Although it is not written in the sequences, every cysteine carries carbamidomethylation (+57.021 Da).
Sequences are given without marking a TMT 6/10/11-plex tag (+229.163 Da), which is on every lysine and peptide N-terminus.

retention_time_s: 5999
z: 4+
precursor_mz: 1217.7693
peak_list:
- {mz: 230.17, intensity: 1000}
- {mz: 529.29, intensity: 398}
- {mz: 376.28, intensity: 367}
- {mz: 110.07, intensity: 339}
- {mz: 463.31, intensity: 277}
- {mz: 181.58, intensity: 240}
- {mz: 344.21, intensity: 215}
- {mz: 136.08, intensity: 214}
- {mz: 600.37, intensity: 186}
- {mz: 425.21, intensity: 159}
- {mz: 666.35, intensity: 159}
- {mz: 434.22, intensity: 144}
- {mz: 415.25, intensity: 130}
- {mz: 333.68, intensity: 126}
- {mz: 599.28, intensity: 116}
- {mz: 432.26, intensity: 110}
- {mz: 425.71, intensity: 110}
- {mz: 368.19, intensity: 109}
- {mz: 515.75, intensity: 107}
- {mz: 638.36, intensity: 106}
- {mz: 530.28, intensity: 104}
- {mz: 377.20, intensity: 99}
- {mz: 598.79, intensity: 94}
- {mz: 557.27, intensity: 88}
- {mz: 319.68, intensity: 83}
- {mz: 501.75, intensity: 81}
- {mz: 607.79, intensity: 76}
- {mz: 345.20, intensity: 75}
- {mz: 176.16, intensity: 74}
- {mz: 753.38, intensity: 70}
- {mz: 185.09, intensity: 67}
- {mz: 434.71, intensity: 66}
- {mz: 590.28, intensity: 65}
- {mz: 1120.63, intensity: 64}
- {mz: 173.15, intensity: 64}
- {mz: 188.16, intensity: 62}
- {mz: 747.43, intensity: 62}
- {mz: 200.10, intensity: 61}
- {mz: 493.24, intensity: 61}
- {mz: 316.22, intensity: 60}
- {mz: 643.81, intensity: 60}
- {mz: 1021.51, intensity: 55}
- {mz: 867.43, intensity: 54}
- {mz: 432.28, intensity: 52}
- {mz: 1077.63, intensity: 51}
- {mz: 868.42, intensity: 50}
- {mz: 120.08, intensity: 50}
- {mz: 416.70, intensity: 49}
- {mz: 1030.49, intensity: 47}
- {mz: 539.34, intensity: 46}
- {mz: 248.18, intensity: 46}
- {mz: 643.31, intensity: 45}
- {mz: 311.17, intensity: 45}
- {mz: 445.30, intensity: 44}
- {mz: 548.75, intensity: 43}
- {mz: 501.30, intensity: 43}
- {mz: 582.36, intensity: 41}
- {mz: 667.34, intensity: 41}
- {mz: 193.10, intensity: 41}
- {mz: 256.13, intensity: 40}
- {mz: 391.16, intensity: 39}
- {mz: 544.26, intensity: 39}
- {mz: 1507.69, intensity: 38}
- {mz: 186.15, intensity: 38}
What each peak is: 376.28 = y_1 +K; 463.31 = y_2 +S; 600.37 = y_3 +H; 747.43 = y_4 +F; 1021.51 = y_6 +NC; 344.21 = b_1 +N; 415.25 = b_2 +A; 529.29 = b_3 +N; 666.35 = b_4 +H; 333.68 = b_4++; 753.38 = b_5 +S; 377.20 = b_5++; 867.43 = b_6 +N; 434.22 = b_6++; 1030.49 = b_7 +Y; 515.75 = b_7++; 445.30 = y_2-H2O; 582.36 = y_3-H2O; 368.19 = b_5-H2O++; 425.21 = b_6-H2O++; 425.71 = b_6-NH3++; 557.27 = b_8-H3PO4++; 607.79 = b_9-H3PO4++; 643.31 = b_10-H3PO4++; 316.22 = a_1; 501.30 = a_3; 638.36 = a_4; 200.10 = AQ internal; 391.16 = FEN internal; 110.07 = imm(H); 120.08 = imm(F); 136.08 = imm(Y); 230.17 = tag ion; 643.81 = b_10-H3PO4++ isotope
Leading candidate: NANHSNYT(ph)TAQATTNGYEAIGENTFEHGTS(ph)FENCFHSK
Probability correct: 0.20
Could also be: NANHSNYT(ph)TAQATTNGYEAIGENTFEHGT(ph)SFENCFHSK - 0.10; NANHSNYT(ph)TAQAT(ph)TNGYEAIGENTFEHGTSFENCFHSK - 0.10; NANHSNYT(ph)TAQATT(ph)NGYEAIGENTFEHGTSFENCFHSK - 0.10
The fragments leave the site open.

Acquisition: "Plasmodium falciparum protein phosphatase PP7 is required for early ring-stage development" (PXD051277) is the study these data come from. Sample species: Plasmodium falciparum 3D7. Conditions of this sample: strain: 3D7 DiCre PP7-HA:loxP; material: schizonts (saponin-lysed parasite pellet); medium: RPMI 1640 with Albumax II in human erythrocytes; extract: SMOAC phosphopeptide enrichment, basic reversed-phase fractionation; tmt channels: vehicle (DMSO) vs rapamycin-induced PP7 disruption, 5 each; fraction: fraction 4. Digest: trypsin. Instrument and fragmentation method: Orbitrap Eclipse, HCD.